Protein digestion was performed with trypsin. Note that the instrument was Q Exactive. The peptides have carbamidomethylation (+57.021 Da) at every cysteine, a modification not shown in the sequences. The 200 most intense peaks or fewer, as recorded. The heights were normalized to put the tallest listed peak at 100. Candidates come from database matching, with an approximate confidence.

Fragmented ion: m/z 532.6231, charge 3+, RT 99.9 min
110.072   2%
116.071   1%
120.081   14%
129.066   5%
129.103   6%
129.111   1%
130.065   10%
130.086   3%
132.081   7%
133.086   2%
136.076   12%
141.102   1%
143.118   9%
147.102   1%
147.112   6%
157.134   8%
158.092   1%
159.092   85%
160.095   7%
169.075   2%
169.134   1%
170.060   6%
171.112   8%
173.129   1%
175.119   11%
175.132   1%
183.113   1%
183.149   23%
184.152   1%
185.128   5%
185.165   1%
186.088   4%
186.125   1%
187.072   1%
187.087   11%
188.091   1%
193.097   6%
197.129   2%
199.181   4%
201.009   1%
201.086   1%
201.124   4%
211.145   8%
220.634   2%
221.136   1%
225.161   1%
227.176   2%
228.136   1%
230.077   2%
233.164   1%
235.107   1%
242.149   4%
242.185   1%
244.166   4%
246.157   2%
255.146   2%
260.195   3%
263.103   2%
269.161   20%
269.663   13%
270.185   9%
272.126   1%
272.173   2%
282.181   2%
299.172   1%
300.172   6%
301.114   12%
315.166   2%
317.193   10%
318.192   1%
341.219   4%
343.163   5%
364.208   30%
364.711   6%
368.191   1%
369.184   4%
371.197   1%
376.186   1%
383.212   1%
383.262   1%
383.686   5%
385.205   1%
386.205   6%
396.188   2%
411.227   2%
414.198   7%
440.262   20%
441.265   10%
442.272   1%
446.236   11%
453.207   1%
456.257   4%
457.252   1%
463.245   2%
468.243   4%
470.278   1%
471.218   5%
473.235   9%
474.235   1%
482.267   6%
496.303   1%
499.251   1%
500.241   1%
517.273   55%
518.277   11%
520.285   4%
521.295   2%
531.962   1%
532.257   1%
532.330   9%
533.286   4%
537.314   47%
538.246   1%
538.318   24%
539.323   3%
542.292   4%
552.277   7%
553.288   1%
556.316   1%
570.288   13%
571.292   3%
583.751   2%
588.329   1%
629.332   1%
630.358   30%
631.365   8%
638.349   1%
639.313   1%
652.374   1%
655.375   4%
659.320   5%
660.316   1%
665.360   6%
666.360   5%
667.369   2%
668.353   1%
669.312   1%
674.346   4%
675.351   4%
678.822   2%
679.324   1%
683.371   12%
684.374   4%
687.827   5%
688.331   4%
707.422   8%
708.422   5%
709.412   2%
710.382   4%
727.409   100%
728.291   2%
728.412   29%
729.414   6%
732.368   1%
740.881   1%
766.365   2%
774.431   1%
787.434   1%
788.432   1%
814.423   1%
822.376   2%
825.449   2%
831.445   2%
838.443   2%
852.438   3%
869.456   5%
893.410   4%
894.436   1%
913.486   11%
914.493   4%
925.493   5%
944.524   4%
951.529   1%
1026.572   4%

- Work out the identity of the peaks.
  175.12	y1
246.16	y2
317.19	y3
446.24	y4
517.27	y5
630.36	y6
727.41	y7
364.21	y7(2+)
913.49	y8
457.25	y8(2+)
1026.57	y9
129.07	b2
186.09	b3
301.11	b4
414.20	b5
471.22	b6
570.29	b7
683.37	b8
869.46	b9
500.24	y5-NH3
710.38	y7-NH3
396.19	b5-H2O
453.21	b6-H2O
552.28	b7-H2O
665.36	b8-H2O
158.09	a3
386.21	a5
542.29	a7
655.38	a8
143.12	int(IG-CO)
157.13	int(IA-CO)
171.11	int(IG)
183.15	int(PI-CO)
185.13	int(IA)
201.09	int(AE)
211.15	int(PI)
230.08	int(GGD)
272.13	int(AEA)
282.18	int(PIA)
300.17	int(LW)
343.16	int(GGDI)
383.26	int(IGVL)
385.21	int(DIGV)
411.23	int(PIAE)
456.26	int(GVLW)
159.09	imm W
160.10	imm W iso1
184.15	int(PI-CO) iso1
318.19	y3 iso1
364.71	y7(2+) iso1
518.28	y5 iso1
571.29	b7 iso1
631.37	y6 iso1
684.37	b8 iso1
728.41	y7 iso1
729.41	y7 iso2
914.49	y8 iso1

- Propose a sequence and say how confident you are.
  AGGDIGVLWPIAEAAR (confidence 99%)
Probable second peptide in the scan: LLGQFDLVGLPPAPR (3+), giving b2 227.18, y2 272.17, y4 440.26, y5 537.31, b6 674.35, y7 707.42, b7 787.43